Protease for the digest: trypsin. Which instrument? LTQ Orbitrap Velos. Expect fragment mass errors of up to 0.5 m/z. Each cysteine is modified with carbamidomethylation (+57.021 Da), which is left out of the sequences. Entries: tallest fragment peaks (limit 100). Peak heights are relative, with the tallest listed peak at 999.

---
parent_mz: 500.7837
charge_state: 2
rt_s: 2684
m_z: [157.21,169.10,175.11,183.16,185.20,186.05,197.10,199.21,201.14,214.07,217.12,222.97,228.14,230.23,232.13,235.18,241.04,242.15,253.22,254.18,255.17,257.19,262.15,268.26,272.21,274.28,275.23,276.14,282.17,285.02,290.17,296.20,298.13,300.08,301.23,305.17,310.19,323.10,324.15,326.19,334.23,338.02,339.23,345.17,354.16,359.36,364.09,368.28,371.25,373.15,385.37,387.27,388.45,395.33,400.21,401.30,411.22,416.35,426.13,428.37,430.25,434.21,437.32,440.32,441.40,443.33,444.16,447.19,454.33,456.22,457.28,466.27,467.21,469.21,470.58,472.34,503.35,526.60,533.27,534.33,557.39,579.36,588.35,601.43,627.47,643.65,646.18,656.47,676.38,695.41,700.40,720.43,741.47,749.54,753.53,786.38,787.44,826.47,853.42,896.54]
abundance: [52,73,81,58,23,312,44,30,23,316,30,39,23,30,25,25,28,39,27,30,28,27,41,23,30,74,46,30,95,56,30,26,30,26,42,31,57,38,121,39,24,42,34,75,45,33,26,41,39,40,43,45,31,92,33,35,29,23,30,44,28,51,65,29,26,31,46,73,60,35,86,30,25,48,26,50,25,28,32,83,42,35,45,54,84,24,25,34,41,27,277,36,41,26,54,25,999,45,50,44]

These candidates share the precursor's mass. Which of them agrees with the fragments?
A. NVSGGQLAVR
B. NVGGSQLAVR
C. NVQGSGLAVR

NVSGGQLAVR, option A.

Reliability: very high, 99%
Annotation:
175.11  y(1)
274.28  y(2)
345.17  y(3)
700.40  y(7)
787.44  y(8)
214.07  b(2)
301.23  b(3)
826.47  b(9)
257.19  y(2)-17
440.32  y(4)-18
197.10  b(2)-17
186.05  a(2)